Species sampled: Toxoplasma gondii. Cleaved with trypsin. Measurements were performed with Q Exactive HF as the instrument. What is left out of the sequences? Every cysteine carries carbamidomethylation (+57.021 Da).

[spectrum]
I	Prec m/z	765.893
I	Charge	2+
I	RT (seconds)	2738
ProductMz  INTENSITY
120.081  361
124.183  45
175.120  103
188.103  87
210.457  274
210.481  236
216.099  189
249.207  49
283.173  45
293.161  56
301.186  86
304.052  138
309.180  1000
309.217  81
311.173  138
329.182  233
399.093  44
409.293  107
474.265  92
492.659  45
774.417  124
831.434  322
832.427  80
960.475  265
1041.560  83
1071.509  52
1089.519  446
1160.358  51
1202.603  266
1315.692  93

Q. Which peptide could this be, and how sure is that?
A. NTLIEEGGSGVALDR (secure)

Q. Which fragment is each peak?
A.
175.120: y1
188.103: a2
216.099: b2
301.186: a3
311.173: b3-H2O
329.182: b3
474.265: y4
774.417: y8
831.434: y9
960.475: y10
1071.509: y11-H2O
1089.519: y11
1202.603: y12
1315.692: y13

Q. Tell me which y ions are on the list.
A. y1, y4, y8, y9, y10, y11, y12 and y13.

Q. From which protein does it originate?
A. DUF3228 domain-containing protein (TGME49_203450, S8F935), residues 427 to 441.

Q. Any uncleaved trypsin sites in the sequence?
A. No site was missed.

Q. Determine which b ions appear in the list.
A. b2 and b3.